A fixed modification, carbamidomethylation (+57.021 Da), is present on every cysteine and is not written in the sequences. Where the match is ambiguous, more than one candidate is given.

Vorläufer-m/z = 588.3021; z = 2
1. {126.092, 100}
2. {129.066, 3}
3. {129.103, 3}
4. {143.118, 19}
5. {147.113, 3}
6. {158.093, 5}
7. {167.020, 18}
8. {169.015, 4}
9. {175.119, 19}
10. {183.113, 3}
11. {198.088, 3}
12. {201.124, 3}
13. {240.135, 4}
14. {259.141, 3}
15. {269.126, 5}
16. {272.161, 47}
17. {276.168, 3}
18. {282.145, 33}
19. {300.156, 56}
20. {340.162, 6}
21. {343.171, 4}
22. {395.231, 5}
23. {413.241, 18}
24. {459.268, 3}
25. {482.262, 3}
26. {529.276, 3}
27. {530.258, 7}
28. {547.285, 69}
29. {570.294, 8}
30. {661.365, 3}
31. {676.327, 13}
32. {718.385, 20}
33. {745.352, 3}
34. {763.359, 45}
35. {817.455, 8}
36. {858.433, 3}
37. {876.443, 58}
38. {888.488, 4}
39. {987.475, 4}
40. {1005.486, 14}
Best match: [Acetyl]-KELSEPSSTR
Chance of being right: 98%
Next best: none in contention
Modified residues: acetylation on the N-terminus; Elemental formula: C48H82N14O20; Error: +5.7 ppm; Intensity explained: 69%; Bond coverage: 7 of 9
Fragment assignments: 547.29 y5+; 876.44 y8+; 300.16 b2+; 272.16 a2+; 763.36 y7+; 282.15 b2-H2O+; 143.12 a1+; 175.12 y1+; 413.24 b3+; 1005.49 y9+; 676.33 y6+; 530.26 y5-NH3+; 158.09 y1-NH3+; 395.23 b3-H2O+; 987.48 y9-H2O+; 482.26 b4-H2O+; 201.12 int LS; 858.43 y8-H2O+; 529.28 y5-H2O+; 745.35 y7-H2O+; 259.14 y2-NH3+; 183.11 int LS-H2O; 276.17 y2+

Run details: Origin (species): Homo sapiens. Proteolysis was carried out with trypsin. Fragmentation technique: HCD.